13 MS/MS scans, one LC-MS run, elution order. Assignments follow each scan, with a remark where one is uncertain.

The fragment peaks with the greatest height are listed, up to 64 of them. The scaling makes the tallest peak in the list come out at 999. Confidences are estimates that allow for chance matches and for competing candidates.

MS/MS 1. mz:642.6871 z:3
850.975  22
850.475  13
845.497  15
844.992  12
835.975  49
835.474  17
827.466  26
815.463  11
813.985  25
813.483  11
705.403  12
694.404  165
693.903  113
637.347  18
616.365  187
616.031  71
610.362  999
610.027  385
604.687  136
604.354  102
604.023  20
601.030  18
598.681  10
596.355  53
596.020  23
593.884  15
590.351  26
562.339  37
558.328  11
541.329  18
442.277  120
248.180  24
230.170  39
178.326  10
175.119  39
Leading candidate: (tmt)-K(tmt)GGHERPPS(ph)PGLR
ID confidence: very likely
Modified residues: a TMT 6/10/11-plex tag on the N-terminus, a TMT 6/10/11-plex tag on K1 and phosphorylation on S9 | Molecular formula: C75[13C]8H139N24[15N]2O24P | Precursor error: -0.4 ppm | Cleavages seen: 3 of 12 | Neutral mass: 1925.039 Da | Order not fixed by the main ion series: K1-R6, P7-S9, P10-L12
Fragment ions: y_1+ at 175.119; whole tag at 230.170; y_4+ at 442.277; b_6++ at 562.339; precursor-H3PO4+++ at 610.027; b_9-H3PO4++ at 693.903; b_9-H3PO4++ isotope at 694.404; y_7-H3PO4+ at 705.403

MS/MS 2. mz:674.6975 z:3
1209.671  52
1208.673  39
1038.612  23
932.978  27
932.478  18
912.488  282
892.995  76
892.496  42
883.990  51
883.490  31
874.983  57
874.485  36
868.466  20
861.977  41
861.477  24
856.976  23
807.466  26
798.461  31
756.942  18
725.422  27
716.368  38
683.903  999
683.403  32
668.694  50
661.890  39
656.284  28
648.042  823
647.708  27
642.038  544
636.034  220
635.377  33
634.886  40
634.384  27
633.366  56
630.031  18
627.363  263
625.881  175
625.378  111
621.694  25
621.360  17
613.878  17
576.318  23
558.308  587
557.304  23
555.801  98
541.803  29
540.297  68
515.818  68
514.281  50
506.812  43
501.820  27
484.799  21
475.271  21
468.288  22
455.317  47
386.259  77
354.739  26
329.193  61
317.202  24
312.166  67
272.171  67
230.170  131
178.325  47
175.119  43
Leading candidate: (tmt)-SGTT(ph)PK(tmt)PVTNATPGR
ID confidence: near certain
Modified residues: a TMT 6/10/11-plex tag on the N-terminus, phosphorylation on T4 and a TMT 6/10/11-plex tag on K6 | Molecular formula: C78[13C]8H147N22[15N]2O29P | Precursor error: -0.3 ppm | Cleavages seen: 8 of 14 | Neutral mass: 2021.071 Da | Order not fixed by the main ion series: G2-T3, P7-V8, T9-T12, P13-G14
Fragment ions: y_1+ at 175.119; whole tag at 230.170; y_3-NH3+ at 312.166; b_1+ at 317.202; y_3+ at 329.193; int(PK(tmt)) at 455.317; b_3+ at 475.271; b_6-H3PO4++ at 506.812; b_6++ at 555.801; b_4-H3PO4+ at 558.308; y_10++ at 635.377; precursor-H3PO4+++ at 642.038; b_4+ at 656.284; precursor-H2O+++ at 668.694; y_11++ at 683.903; y_7+ at 716.368; y_12-H3PO4++ at 725.422; b_12-H3PO4++ at 798.461; y_9+ at 912.488

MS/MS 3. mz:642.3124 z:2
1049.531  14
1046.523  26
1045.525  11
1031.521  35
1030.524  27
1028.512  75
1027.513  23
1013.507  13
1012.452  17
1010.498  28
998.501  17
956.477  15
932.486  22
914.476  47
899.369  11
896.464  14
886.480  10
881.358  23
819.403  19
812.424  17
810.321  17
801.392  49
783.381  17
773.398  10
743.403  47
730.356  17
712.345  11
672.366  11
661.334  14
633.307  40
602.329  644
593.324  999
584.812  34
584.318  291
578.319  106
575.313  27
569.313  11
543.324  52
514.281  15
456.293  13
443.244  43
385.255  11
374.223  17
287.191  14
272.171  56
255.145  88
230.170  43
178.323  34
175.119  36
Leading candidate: (tmt)-GSS(ph)AESALPR
ID confidence: near certain
Modified residues: a TMT 6/10/11-plex tag on the N-terminus and phosphorylation on S3 | Molecular formula: C47[13C]4H88N14[15N]O21P | Precursor error: -1.5 ppm | Cleavages seen: 9 of 9 | Neutral mass: 1282.610 Da | Order not fixed by the main ion series: none
Fragment ions: y_1+ at 175.119; whole tag at 230.170; y_2-NH3+ at 255.145; y_2+ at 272.171; b_1+ at 287.191; b_2+ at 374.223; y_3+ at 385.255; b_3-H3PO4+ at 443.244; y_4+ at 456.293; b_4-H3PO4+ at 514.281; y_5+ at 543.324; precursor-H3PO4++ at 593.324; precursor-H2O++ at 633.307; y_6+ at 672.366; b_6-H3PO4+ at 730.356; y_7+ at 743.403; b_7-H3PO4+ at 801.392; b_6-H2O+ at 810.321; y_8-H3PO4+ at 812.424; b_7-H2O+ at 881.358; b_7+ at 899.369; b_8-H3PO4+ at 914.476; b_8+ at 1012.452

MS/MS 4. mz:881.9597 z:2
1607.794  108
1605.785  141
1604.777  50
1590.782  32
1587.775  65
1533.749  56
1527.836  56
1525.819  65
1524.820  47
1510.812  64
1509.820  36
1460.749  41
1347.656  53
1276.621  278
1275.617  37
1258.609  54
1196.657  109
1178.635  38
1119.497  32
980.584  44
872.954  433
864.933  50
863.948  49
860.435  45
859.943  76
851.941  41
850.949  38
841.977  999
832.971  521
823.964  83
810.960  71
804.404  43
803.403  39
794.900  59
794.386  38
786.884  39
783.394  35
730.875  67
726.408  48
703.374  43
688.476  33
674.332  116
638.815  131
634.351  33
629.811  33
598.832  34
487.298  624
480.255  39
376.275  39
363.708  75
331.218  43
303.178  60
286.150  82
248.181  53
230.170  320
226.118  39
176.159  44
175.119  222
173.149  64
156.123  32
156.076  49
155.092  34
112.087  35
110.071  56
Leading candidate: (tmt)-TK(tmt)Y(ph)ETDAIQR
ID confidence: near certain
Modified residues: a TMT 6/10/11-plex tag on the N-terminus, a TMT 6/10/11-plex tag on K2 and phosphorylation on Y3 | Molecular formula: C68[13C]8H126N17[15N]2O26P | Precursor error: -1.1 ppm | Cleavages seen: 7 of 9 | Neutral mass: 1761.905 Da | Order not fixed by the main ion series: Y3-E4, T5-D6
Fragment ions: immonium R-NH3 at 112.087; y_1+ at 175.119; whole tag at 230.170; y_2-NH3+ at 286.150; y_2+ at 303.178; b_1+ at 331.218; y_4+ at 487.298; b_6-H2O++ at 629.811; b_6++ at 638.815; b_7++ at 674.332; b_2+ at 688.476; y_6+ at 703.374; b_8++ at 730.875; b_9++ at 794.900; precursor-H3PO4++ at 832.971; precursor-H2O++ at 872.954; b_6-H2O+ at 1258.609; b_6+ at 1276.621; b_7+ at 1347.656; b_8+ at 1460.749

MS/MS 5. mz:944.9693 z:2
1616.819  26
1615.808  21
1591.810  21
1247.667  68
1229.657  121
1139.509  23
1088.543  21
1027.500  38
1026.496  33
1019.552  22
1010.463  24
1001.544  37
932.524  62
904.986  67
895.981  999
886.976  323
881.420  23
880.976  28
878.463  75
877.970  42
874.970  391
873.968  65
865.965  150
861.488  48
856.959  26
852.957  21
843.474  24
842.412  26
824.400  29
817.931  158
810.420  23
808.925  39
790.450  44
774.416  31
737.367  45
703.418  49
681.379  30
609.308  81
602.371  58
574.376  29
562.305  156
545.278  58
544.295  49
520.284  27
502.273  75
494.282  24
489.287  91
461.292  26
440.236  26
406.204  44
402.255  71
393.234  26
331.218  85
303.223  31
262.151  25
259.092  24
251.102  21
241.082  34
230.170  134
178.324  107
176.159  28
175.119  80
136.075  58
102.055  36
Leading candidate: (tmt)-TASLTSAAS(ph)IDGSRSR
ID confidence: very likely
Lower-ranked matches: (tmt)-TASLTSAASIDGS(ph)RSR (long shot)
The site of the modification is ambiguous.
Modified residues: a TMT 6/10/11-plex tag on the N-terminus and phosphorylation on S9 | Molecular formula: C70[13C]4H131N23[15N]O31P | Precursor error: -0.7 ppm | Cleavages seen: 11 of 15 | Neutral mass: 1887.924 Da | Order not fixed by the main ion series: S9-D11, G12-R14
Fragment ions for the first candidate: y_1+ at 175.119; whole tag at 230.170; y_2+ at 262.151; a_1+ at 303.223; b_1+ at 331.218; b_2+ at 402.255; a_3+ at 461.292; b_3+ at 489.287; y_5-H2O+ at 544.295; y_5-NH3+ at 545.278; y_5+ at 562.305; a_4+ at 574.376; b_4+ at 602.371; b_5+ at 703.418; b_6+ at 790.450; b_15-H3PO4++ at 808.925; b_7-H2O+ at 843.474; b_7+ at 861.488; precursor-H3PO4++ at 895.981; b_8+ at 932.524; b_9-H3PO4+ at 1001.544; y_11-H3PO4+ at 1088.543; b_11-H3PO4+ at 1229.657
Probably mixed in: (tmt)-YTDQSGEEEEDYESEEQLQHR (3+), giving y_3+ at 440.236; b_2+ at 494.282; b_3+ at 609.308; y_5+ at 681.379; b_4+ at 737.367; y_6+ at 810.420; b_5+ at 824.400; b_6+ at 881.420; b_7+ at 1010.463; y_8+ at 1026.496; b_8+ at 1139.509

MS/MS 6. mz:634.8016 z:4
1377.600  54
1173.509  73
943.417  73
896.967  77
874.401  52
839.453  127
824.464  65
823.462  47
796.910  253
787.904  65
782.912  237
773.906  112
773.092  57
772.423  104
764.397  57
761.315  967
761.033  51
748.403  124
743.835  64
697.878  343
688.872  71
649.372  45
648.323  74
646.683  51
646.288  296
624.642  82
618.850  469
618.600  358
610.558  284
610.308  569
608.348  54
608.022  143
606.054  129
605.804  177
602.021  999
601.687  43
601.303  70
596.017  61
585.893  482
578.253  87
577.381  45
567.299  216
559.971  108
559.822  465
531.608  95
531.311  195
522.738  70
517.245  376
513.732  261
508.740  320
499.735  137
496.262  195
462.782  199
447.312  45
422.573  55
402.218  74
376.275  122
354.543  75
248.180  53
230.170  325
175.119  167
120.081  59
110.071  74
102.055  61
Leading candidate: (tmt)-GDDEDIS(ph)TEFGHK(tmt)APSHR
ID confidence: very likely
Lower-ranked matches: (tmt)-GDDEDIST(ph)EFGHK(tmt)APSHR (long shot)
The site of the modification is ambiguous.
Modified residues: a TMT 6/10/11-plex tag on the N-terminus, phosphorylation on S7 and a TMT 6/10/11-plex tag on K13 | Molecular formula: C99[13C]8H165N28[15N]2O39P | Precursor error: -0.9 ppm | Cleavages seen: 14 of 17 | Neutral mass: 2535.177 Da | Order not fixed by the main ion series: G1-D2, P15-H17
Fragment ions for the first candidate: immonium E at 102.055; immonium H at 110.071; immonium F at 120.081; y_1+ at 175.119; whole tag at 230.170; y_7+++ at 354.543; b_2+ at 402.218; y_9+++ at 422.573; y_6++ at 462.782; y_4+ at 496.262; b_3+ at 517.245; y_7++ at 531.311; y_8++ at 559.822; y_5+ at 567.299; precursor-H3PO4++++ at 610.308; precursor-H3PO4++++ isotope at 610.558; b_4+ at 646.288; y_10-H2O++ at 688.872; y_10++ at 697.878; y_11++ at 748.403; b_5+ at 761.315; y_12-H3PO4++ at 782.912; y_13-H3PO4++ at 839.453; b_6+ at 874.401; y_14-H3PO4++ at 896.967; b_7-H3PO4+ at 943.417; b_9-H3PO4+ at 1173.509; b_11-H3PO4+ at 1377.600

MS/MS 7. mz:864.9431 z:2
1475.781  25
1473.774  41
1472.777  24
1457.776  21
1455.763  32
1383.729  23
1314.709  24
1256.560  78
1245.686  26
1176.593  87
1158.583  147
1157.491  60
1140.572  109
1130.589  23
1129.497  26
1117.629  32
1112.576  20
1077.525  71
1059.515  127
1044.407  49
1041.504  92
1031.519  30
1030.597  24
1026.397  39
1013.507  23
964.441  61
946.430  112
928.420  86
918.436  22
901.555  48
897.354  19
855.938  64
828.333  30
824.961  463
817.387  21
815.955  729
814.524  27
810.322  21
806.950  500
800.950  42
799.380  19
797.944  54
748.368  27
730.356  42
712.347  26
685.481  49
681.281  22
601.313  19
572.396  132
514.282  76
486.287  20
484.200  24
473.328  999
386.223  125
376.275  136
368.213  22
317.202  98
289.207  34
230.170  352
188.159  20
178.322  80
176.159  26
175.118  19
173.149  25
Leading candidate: (tmt)-SS(ph)QSESEIVPK(tmt)
ID confidence: near certain
Modified residues: a TMT 6/10/11-plex tag on the N-terminus, phosphorylation on S2 and a TMT 6/10/11-plex tag on K11 | Molecular formula: C65[13C]8H124N15[15N]2O28P | Precursor error: -1.8 ppm | Cleavages seen: 10 of 10 | Neutral mass: 1727.872 Da | Order not fixed by the main ion series: none
Fragment ions: whole tag at 230.170; a_1+ at 289.207; b_1+ at 317.202; y_1+ at 376.275; b_2-H3PO4+ at 386.223; y_2+ at 473.328; b_2+ at 484.200; b_3-H3PO4+ at 514.282; y_3+ at 572.396; b_4-H3PO4+ at 601.313; b_4-H2O+ at 681.281; y_4+ at 685.481; b_5-H3PO4+ at 730.356; b_5-H2O+ at 810.322; y_5+ at 814.524; precursor-H3PO4++ at 815.955; b_6-H3PO4+ at 817.387; b_5+ at 828.333; precursor-H2O++ at 855.938; b_6-H2O+ at 897.354; y_6+ at 901.555; b_7-H3PO4+ at 946.430; b_7-H2O+ at 1026.397; y_7+ at 1030.597; b_7+ at 1044.407; b_8-H3PO4+ at 1059.515; y_8+ at 1117.629; a_8+ at 1129.497; b_8+ at 1157.491; b_9-H3PO4+ at 1158.583; y_9+ at 1245.686; b_9+ at 1256.560; y_10-H3PO4+ at 1314.709

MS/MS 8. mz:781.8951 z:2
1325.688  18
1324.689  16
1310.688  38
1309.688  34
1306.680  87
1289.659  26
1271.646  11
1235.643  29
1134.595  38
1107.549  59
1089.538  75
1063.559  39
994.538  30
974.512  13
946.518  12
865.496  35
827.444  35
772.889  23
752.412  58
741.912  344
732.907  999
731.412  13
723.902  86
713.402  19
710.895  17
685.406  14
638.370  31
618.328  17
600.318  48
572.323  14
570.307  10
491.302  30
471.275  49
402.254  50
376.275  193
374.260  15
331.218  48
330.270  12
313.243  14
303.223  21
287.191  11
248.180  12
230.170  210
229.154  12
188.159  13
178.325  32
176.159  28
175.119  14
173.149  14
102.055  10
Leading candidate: (tmt)-TAS(ph)EINFDK(tmt)
ID confidence: near certain
Modified residues: a TMT 6/10/11-plex tag on the N-terminus, phosphorylation on S3 and a TMT 6/10/11-plex tag on K9 | Molecular formula: C60[13C]8H110N13[15N]2O24P | Precursor error: -2.5 ppm | Cleavages seen: 8 of 8 | Neutral mass: 1561.776 Da | Order not fixed by the main ion series: none
Fragment ions: immonium E at 102.055; whole tag at 230.170; a_1+ at 303.223; b_1+ at 331.218; a_2+ at 374.260; y_1+ at 376.275; b_2+ at 402.254; b_3-H3PO4+ at 471.275; y_2+ at 491.302; b_4-H3PO4+ at 600.318; y_3+ at 638.370; b_5-H3PO4+ at 713.402; precursor-H3PO4++ at 732.907; y_4+ at 752.412; precursor-H2O++ at 772.889; b_6-H3PO4+ at 827.444; y_5+ at 865.496; b_7-H3PO4+ at 974.512; y_6+ at 994.538; y_7-H3PO4+ at 1063.559; b_8-H3PO4+ at 1089.538; y_8-H3PO4+ at 1134.595

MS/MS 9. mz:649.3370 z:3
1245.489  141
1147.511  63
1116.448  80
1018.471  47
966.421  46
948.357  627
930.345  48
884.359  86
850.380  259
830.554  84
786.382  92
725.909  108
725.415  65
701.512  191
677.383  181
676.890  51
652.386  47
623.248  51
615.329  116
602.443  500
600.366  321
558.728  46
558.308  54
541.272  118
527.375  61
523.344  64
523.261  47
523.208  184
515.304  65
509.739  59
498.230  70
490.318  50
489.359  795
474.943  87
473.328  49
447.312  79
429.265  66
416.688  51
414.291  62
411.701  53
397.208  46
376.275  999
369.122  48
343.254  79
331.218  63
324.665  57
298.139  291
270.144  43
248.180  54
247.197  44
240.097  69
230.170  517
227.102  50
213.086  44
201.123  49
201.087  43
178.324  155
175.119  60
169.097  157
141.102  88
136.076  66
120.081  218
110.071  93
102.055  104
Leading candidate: (tmt)-TM(ox)S(ph)TSDPAEVLIK(tmt)
ID confidence: likely
Lower-ranked matches: (tmt)-TM(ox)ST(ph)SDPAEVLIK(tmt) (long shot)
The site of the modification is ambiguous.
Neutral mass: 1944.989 Da
Fragment ions for the first candidate: immonium E at 102.055; int(PA-CO) at 141.102; int(PA) at 169.097; int(AE) at 201.087; int(DP) at 213.086; whole tag at 230.170; int(PAE) at 298.139; b_1+ at 331.218; y_1+ at 376.275; int(PAEV) at 397.208; y_2+ at 489.359; y_3+ at 602.443; y_4+ at 701.512; y_5+ at 830.554; b_6-H3PO4+ at 850.380; b_6-CH4SO+ at 884.359; b_6-H2O+ at 930.345; b_6+ at 948.357; b_8-H3PO4+ at 1018.471; b_8+ at 1116.448; b_9-H3PO4+ at 1147.511; b_9+ at 1245.489

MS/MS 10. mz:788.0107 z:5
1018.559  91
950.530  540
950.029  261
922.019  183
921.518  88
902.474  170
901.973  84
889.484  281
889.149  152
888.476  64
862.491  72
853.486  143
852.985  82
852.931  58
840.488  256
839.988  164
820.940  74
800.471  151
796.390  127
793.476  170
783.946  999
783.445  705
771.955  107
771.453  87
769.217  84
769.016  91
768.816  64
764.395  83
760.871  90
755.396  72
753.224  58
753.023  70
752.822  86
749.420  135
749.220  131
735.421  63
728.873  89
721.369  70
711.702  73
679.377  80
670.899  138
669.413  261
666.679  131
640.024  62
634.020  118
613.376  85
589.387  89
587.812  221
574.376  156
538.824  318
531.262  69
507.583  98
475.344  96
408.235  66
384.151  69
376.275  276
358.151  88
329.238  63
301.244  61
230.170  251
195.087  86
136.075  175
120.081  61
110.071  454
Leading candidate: (tmt)-VASLS(ph)PART(ph)PPASLYHGYLPENGVLRPEPTK(tmt)
ID confidence: likely
Lower-ranked matches: (tmt)-VAS(ph)LSPART(ph)PPASLYHGYLPENGVLRPEPTK(tmt) (long shot)
The site of the modification is ambiguous.
Neutral mass: 3935.017 Da
Fragment ions for the first candidate: immonium H at 110.071; immonium Y at 136.075; whole tag at 230.170; a_1+ at 301.244; b_1+ at 329.238; int(YHG) at 358.151; y_1+ at 376.275; y_3+ at 574.376; b_9-H3PO4++ at 587.812; y_9++ at 613.376; b_5-H3PO4+ at 669.413; y_16+++ at 679.377; y_12++ at 783.445; y_12++ isotope at 783.946; y_5+ at 800.471; y_13++ at 839.988; y_13++ isotope at 840.488; b_15-H3PO4++ at 901.973; b_15-H3PO4++ isotope at 902.474; y_14++ at 921.518; y_14++ isotope at 922.019; y_15++ at 950.029; y_15++ isotope at 950.530; y_16++ at 1018.559

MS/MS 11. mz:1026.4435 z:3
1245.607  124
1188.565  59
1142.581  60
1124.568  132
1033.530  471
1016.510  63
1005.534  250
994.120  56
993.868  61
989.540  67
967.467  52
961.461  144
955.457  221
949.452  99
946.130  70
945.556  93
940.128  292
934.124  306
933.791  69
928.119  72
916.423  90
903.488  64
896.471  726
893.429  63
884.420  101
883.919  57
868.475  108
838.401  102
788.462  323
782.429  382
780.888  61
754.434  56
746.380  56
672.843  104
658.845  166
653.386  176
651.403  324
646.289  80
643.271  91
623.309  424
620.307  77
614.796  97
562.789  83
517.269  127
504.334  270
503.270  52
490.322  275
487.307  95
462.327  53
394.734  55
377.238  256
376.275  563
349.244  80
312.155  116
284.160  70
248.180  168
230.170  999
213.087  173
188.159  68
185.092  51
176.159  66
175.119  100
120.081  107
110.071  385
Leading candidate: (tmt)-FIYENHPDVFS(ph)DS(ph)SM(ox)DHFQK(tmt)
ID confidence: toss-up
Lower-ranked matches: (tmt)-FIYENHPDVFS(ph)DSS(ph)M(ox)DHFQK(tmt) (toss-up)
The site of the modification is ambiguous.
Neutral mass: 3076.309 Da
Fragment ions for the first candidate: immonium H at 110.071; immonium F at 120.081; int(PD-CO) at 185.092; int(PD) at 213.087; whole tag at 230.170; int(PDV) at 312.155; a_1+ at 349.244; y_1+ at 376.275; b_1+ at 377.238; y_4++ at 394.734; a_2+ at 462.327; y_2-NH3+ at 487.307; b_2+ at 490.322; y_2+ at 504.334; b_6++ at 517.269; b_8-NH3++ at 614.796; b_8++ at 623.309; y_3+ at 651.403; b_3+ at 653.386; b_9++ at 672.843; b_10++ at 746.380; a_4+ at 754.434; b_11-H3PO4++ at 780.888; b_4+ at 782.429; y_4+ at 788.462; b_12-H3PO4++ at 838.401; a_5+ at 868.475; b_5+ at 896.471; y_5+ at 903.488; a_6+ at 1005.534; b_6-NH3+ at 1016.510; b_6+ at 1033.530; b_8+ at 1245.607

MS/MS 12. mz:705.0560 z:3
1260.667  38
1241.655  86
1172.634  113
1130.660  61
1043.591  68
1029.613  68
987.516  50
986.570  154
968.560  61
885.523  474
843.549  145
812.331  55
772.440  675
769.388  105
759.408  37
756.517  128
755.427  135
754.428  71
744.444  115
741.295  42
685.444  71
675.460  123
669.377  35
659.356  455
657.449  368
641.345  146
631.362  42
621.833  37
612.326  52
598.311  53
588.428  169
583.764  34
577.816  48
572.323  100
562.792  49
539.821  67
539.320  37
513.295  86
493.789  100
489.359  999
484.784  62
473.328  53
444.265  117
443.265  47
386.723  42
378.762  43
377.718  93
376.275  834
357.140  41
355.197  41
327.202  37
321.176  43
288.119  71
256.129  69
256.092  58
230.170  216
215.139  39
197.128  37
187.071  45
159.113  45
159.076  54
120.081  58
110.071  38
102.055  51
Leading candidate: (tmt)-VDQSILTGESVS(ph)VIK(tmt)
ID confidence: near certain
Modified residues: a TMT 6/10/11-plex tag on the N-terminus, phosphorylation on S12 and a TMT 6/10/11-plex tag on K15 | Molecular formula: C84[13C]8H160N19[15N]2O32P | Precursor error: -1.1 ppm | Cleavages seen: 12 of 14 | Neutral mass: 2112.146 Da | Order not fixed by the main ion series: V1-D2, S10-V11
Fragment ions: immonium E at 102.055; int(TG) at 159.076; int(GE) at 187.071; int(LT-H2O) at 197.128; int(LT) at 215.139; whole tag at 230.170; int(TGE) at 288.119; y_1+ at 376.275; y_5-H3PO4++ at 378.762; b_2+ at 444.265; y_2+ at 489.359; b_3+ at 572.323; y_3+ at 588.428; a_4+ at 631.362; b_4-H2O+ at 641.345; y_4-H3PO4+ at 657.449; b_4+ at 659.356; a_5+ at 744.444; b_5-H2O+ at 754.428; y_4+ at 755.427; y_5-H3PO4+ at 756.517; b_5+ at 772.440; y_6-H3PO4+ at 843.549; b_6+ at 885.523; b_7-H2O+ at 968.560; b_7+ at 986.570; y_8-H3PO4+ at 1029.613; b_8+ at 1043.591; y_9-H3PO4+ at 1130.660; b_9+ at 1172.634; b_10-H2O+ at 1241.655

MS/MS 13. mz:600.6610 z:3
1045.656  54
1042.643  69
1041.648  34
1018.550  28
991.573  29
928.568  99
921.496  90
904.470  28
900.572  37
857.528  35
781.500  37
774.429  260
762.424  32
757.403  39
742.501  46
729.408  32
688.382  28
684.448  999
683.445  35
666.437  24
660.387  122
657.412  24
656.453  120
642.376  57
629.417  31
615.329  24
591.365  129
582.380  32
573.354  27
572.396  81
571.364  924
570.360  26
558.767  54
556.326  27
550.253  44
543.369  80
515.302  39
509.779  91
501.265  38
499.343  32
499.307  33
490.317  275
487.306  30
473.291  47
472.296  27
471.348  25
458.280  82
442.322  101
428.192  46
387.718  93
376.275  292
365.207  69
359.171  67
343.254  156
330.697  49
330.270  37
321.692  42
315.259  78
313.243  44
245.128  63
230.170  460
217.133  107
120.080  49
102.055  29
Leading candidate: (tmt)-IVEIPFNS(ph)TNK(tmt)
ID confidence: near certain
Modified residues: a TMT 6/10/11-plex tag on the N-terminus, phosphorylation on S8 and a TMT 6/10/11-plex tag on K11 | Molecular formula: C73[13C]8H133N16[15N]2O25P | Precursor error: -1.3 ppm | Cleavages seen: 9 of 10 | Neutral mass: 1798.961 Da | Order not fixed by the main ion series: N7-S8
Fragment ions: immonium E at 102.055; immonium F at 120.080; int(PF-CO) at 217.133; whole tag at 230.170; int(PF) at 245.128; a_1+ at 315.259; y_4-H3PO4++ at 330.697; b_1+ at 343.254; int(PFN) at 359.171; y_1+ at 376.275; y_5-H3PO4++ at 387.718; y_5-NH3++ at 428.192; b_2+ at 442.322; y_2-NH3+ at 473.291; y_2+ at 490.317; y_7-H3PO4++ at 509.779; a_3+ at 543.369; y_7-NH3++ at 550.253; y_7++ at 558.767; b_3+ at 571.364; y_3-H2O+ at 573.354; y_3+ at 591.365; a_4+ at 656.453; y_4-H3PO4+ at 660.387; b_4-H2O+ at 666.437; b_4+ at 684.448; y_5-H3PO4+ at 774.429; b_5+ at 781.500; a_6+ at 900.572; y_6-H3PO4+ at 921.496; b_6+ at 928.568; y_7-H3PO4+ at 1018.550

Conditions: Material from Mus musculus was analysed. Experimental condition: strain: C57BL/6J; material: quadriceps muscle; extract: TiO2 phosphopeptide enrichment (acetyl-lysine flow-through); sex: female; mixed groups: young, aged, aged + Corylin, pooled reference. Cleaved with trypsin. Note that the instrument was Orbitrap Fusion Lumos.